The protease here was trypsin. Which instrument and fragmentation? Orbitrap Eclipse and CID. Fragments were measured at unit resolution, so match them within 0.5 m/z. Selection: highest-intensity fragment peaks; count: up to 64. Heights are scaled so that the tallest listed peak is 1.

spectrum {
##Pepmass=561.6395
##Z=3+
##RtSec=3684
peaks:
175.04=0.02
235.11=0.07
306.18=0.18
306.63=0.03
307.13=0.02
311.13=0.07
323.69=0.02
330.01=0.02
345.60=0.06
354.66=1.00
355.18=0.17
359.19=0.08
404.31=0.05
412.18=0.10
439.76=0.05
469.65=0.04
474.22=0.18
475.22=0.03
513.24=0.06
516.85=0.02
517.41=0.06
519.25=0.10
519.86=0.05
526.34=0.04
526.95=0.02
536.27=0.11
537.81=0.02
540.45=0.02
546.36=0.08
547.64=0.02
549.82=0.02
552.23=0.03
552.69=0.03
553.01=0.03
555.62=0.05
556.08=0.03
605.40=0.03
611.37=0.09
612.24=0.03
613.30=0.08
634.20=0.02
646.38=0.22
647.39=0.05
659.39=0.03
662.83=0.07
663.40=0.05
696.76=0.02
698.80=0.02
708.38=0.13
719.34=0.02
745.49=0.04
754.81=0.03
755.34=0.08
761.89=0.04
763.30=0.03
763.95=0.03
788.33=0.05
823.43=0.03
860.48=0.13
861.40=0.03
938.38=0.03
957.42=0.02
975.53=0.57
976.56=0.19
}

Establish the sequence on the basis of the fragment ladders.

The precursor's neutral mass is 1681.897 Da, given m/z 561.6395 and charge 3+.

y ions in order from the C-terminus, measured from water plus a proton (19.018):
y1 175.04: +156.02 = R
y3 359.19: +184.15 = a gap that may be A + L/I, or P + S (this step gives no order)
y4 474.22: +115.03 = D
y5 611.37: +137.15 = H
y6 708.38: +97.01 = P
y7 823.43: +115.05 = D
y8 938.38: +114.95 = D
From the final y ion to the whole peptide (MH+): 744.52 = a gap of unknown composition

The b series is read from the N-terminus and starts from a proton (1.007):
b1 404.31: +403.30 = V with the terminal +304.21
b2 517.41: +113.10 = L/I
b3 646.38: +128.97 = E
b4 745.49: +99.11 = V
b5 860.48: +114.99 = D
b6 975.53: +115.05 = D

So far the sequence reads [TMTpro]-VLEVDDPHD<184.15>R, with masses in place of the unread parts. Any L could be I.

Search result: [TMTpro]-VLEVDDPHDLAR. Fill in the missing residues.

LA weighs 184.121, for the gap of 184.15.
Calculated mass 1681.896 Da; observed 1681.897 Da.

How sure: 99%
Peak identities:
- y1, 175.04
- y5^2, 306.18
- y6^2, 354.66
- y3, 359.19
- b1, 404.31
- y7^2, 412.18
- y4, 474.22
- y4+i, 475.22
- b2, 517.41
- y9^2, 519.25
- b8^2, 605.40
- y5, 611.37
- y5+i, 612.24
- b3, 646.38
- b3+i, 647.39
- b9^2, 662.83
- y6, 708.38
- b10^2, 719.34
- b4, 745.49
- y7, 823.43
- b5, 860.48
- b5+i, 861.40
- y8, 938.38
- b6, 975.53
- b6+i, 976.56